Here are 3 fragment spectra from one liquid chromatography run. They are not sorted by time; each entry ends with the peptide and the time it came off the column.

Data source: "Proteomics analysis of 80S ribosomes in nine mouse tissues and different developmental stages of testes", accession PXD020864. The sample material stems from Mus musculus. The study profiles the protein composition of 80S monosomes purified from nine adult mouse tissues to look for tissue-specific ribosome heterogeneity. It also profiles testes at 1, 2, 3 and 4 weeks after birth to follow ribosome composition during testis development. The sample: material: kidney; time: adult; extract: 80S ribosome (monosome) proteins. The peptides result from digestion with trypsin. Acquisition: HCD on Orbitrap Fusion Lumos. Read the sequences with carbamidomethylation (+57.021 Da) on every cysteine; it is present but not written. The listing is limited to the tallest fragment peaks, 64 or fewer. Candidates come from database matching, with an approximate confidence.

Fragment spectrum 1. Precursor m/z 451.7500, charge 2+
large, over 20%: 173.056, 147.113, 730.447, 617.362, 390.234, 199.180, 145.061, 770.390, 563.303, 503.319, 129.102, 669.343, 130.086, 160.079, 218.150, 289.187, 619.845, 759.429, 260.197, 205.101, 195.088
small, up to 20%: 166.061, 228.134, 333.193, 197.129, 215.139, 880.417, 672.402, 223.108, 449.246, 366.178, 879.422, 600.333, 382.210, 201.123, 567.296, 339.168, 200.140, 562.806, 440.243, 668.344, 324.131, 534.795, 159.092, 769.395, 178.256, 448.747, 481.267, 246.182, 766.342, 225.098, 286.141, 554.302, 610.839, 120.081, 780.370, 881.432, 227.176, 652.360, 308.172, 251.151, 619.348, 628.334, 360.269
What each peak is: 147.113 [y1], 218.150 [y2], 289.187 [y3], 390.234 [y4], 503.319 [y5], 617.362 [y6], 730.447 [y7], 173.056 [b1], 286.141 [b2], 129.102 [y1-H2O], 130.086 [y1-NH3], 200.140 [y2-H2O], 201.123 [y2-NH3], 600.333 [y6-NH3], 145.061 [a1], 197.129 [int(IT-H2O)], 215.139 [int(IT)], 228.134 [int(LN)]
Putative peptide: [+43.0058]-ELNITAAK
Match confidence: 90%
Other candidates: none in contention
RT: 47.9 min

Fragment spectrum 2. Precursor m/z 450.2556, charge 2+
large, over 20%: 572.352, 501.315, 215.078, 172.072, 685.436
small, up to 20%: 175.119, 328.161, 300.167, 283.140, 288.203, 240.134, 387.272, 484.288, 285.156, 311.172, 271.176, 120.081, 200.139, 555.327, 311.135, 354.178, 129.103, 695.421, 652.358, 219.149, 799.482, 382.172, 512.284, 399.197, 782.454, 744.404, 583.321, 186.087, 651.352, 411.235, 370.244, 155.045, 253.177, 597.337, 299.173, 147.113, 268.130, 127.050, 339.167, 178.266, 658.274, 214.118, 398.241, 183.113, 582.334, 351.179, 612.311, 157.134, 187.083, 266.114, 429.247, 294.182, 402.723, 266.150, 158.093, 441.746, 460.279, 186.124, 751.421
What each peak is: 175.119 [y1], 288.203 [y2], 387.272 [y3], 501.315 [y4], 572.352 [y5], 685.436 [y6], 799.482 [y7], 215.078 [b2], 328.161 [b3], 399.197 [b4], 612.311 [b6], 158.093 [y1-NH3], 271.176 [y2-NH3], 370.244 [y3-NH3], 484.288 [y4-NH3], 555.327 [y5-NH3], 782.454 [y7-NH3], 311.135 [b3-NH3], 382.172 [b4-NH3], 187.083 [a2], 300.167 [a3], 441.746 [p-NH3(2+)], 186.087 [int(AN)], 186.124 [int(NV-CO)], 214.118 [int(NV)], 285.156 [int(ANV)], 299.173 [int(NLA)], 398.241 [int(LANV)]
Putative peptide: [+43.0058]-GNLANVIR
Match confidence: 85%
Other candidates: none of these - 15%
RT: 55.3 min

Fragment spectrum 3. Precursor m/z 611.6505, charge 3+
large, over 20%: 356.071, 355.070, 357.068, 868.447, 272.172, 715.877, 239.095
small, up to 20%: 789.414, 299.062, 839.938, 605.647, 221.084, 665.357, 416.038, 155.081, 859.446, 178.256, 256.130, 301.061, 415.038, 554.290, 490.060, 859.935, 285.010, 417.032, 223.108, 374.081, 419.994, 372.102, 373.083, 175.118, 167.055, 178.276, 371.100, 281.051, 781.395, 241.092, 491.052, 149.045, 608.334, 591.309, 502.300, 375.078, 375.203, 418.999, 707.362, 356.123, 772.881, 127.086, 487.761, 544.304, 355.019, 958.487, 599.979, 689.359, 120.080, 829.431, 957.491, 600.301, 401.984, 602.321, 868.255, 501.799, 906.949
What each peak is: 175.118 [y1], 272.172 [y2], 487.761 [y8(2+)], 544.304 [y9(2+)], 608.334 [y10(2+)], 665.357 [y11(2+)], 715.877 [y12(2+)], 789.414 [y13(2+)], 839.938 [y14(2+)], 868.447 [y15(2+)], 155.081 [b2], 256.130 [b3], 781.395 [b14(2+)], 829.431 [y7-NH3], 957.491 [y8-NH3], 707.362 [y12-NH3(2+)], 859.935 [y15-NH3(2+)], 772.881 [b14-NH3(2+)], 127.086 [a2], 605.647 [p-H2O(3+)], 120.080 [immonium F], 958.487 [y8-NH3 M+1]
Putative peptide: PGTFTNQIQAAFREPR
Match confidence: 99%
Other candidates: none in contention
RT: 69.2 min